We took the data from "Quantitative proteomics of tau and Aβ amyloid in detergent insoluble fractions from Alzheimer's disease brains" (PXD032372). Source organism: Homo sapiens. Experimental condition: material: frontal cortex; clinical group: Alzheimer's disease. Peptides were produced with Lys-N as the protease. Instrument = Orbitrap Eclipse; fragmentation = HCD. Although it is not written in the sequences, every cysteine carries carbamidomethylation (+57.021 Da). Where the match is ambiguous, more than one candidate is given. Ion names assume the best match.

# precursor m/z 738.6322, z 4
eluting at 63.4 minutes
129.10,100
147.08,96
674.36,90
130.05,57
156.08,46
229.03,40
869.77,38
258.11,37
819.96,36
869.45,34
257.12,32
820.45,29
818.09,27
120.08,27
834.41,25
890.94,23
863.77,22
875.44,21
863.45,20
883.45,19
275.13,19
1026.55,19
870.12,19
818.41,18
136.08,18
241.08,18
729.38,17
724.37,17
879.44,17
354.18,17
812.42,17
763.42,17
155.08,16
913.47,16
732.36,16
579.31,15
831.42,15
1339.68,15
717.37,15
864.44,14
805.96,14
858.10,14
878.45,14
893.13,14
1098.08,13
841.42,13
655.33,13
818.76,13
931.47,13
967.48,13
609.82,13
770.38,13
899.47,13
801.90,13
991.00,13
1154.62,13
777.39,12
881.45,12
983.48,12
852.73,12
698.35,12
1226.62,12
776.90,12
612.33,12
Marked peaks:
y1	147.08
y2	275.13
b9	967.48
b11^2+	612.33
b14^2+	776.90
b15^2+	834.41
b16^2+	890.94
b21^2+	1154.62
b23^2+	1226.62
b23^3+	818.09
b25^3+	869.45
b26^3+	893.13
y1-NH3	130.05
y2-H2O	257.12
y2-NH3	258.11
b8-H2O	812.42
internal PGAQ	354.18
b14^2+ M+1	777.39
Candidate: KLDSLASDHQKSLEDLKATLNSGPGAQQ
Estimated probability: 90%
Formula: C124H207N37O46
Calculated mass: 2950.4996 Da
Precursor error: +0.0 ppm
Explained intensity: 32%
Bonds covered: 10 of 27
Protein match: CAP-Gly domain-containing linker protein 2 (CLIP2, Q9UDT6)
Observed mass: 2950.500 Da